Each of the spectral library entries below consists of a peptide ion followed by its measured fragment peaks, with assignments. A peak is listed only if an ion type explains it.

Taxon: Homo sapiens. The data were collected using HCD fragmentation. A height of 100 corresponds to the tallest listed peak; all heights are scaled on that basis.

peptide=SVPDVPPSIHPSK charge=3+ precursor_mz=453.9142
110.071 13 H immonium
129.102 14 y1-H2O
147.112 8 y1
159.112 93 a2
185.092 17 int PS
187.107 32 b2
197.129 7 int VP
213.087 100 int PD
234.144 6 y2
234.631 7 y4(2+)
284.160 5 b3
312.155 36 int VPD
331.197 28 y3
383.215 8 y7(2+)
391.879 61 y11(3+)
409.206 9 int PDVP
422.735 11 y8-H2O(2+)
431.742 92 y8(2+)
435.232 5 int PSIH
450.246 7 y4-H2O
468.257 10 y4
481.275 5 y9(2+)
532.288 19 int PPSIH
587.312 6 y11(2+)
668.369 8 y6
765.424 34 y7
862.476 68 y8
961.543 5 y9
Confidence: 0.99

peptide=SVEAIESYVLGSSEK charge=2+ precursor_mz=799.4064
159.113 61 a2
187.108 55 b2
201.087 8 int EA
296.160 5 int EAI-H2O
314.171 4 int EAI
316.150 31 b3
363.187 4 y3
369.176 7 b4-H2O
387.187 58 b4
450.219 6 y4
472.276 4 a5
482.261 5 b5-H2O
500.272 5 b5
507.240 41 y5
620.325 30 y6
719.392 28 y7
882.455 24 y8
969.487 59 y9
1080.519 18 y10-H2O
1098.530 100 y10
1211.613 40 y11
1282.650 28 y12
1411.694 22 y13
Confidence: 0.99

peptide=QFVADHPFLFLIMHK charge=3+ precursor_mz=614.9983
110.072 80 H immonium
120.081 100 F immonium
129.103 21 y1-H2O
217.134 31 int PF-CO
233.165 40 int FL-CO
245.129 26 int PF
248.140 24 a2
258.125 22 b2-H2O
261.160 21 int FL
266.162 35 y2-H2O
269.108 23 int MH
284.172 52 y2
324.131 33 int ADH
415.214 41 y3
528.298 36 y4
543.259 50 b5-H2O
573.331 25 y9(2+)
573.831 25 y9(2+) M+1
592.801 25 b10-H2O(2+)
608.993 28 p-H2O(3+)
641.385 34 y5
680.317 42 b6-H2O
681.311 35 b6-NH3
734.893 35 y12(2+)
784.429 21 y13(2+)
784.933 27 y13(2+) M+1
788.450 37 y6
901.534 33 y7
925.431 24 b8-NH3
1038.510 22 b9-NH3
1048.615 23 y8
1145.659 60 y9
Confidence: 0.99